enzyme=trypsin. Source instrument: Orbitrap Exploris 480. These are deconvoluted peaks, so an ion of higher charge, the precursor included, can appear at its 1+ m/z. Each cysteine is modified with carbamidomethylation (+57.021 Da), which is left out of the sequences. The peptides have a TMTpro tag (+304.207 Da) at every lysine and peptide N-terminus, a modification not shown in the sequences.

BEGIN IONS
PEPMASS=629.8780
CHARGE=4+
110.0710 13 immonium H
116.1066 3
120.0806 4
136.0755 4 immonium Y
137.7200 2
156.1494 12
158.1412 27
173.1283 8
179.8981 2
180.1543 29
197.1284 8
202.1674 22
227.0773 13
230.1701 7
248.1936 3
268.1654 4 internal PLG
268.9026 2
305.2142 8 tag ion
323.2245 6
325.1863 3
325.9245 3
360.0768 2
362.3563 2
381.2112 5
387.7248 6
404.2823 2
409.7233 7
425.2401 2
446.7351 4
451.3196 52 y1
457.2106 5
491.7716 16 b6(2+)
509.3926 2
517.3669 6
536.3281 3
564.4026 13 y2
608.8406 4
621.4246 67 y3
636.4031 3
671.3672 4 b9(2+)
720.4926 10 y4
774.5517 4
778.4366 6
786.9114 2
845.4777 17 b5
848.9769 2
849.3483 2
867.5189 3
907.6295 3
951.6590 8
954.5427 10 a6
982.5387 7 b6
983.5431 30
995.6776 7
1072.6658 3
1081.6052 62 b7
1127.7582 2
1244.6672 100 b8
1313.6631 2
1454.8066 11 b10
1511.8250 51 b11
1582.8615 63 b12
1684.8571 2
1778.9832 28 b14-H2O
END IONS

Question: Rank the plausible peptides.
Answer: {"NLNQAHVYPLGALTVGLK": 0.99}

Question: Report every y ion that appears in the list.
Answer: y1, y2, y3 and y4.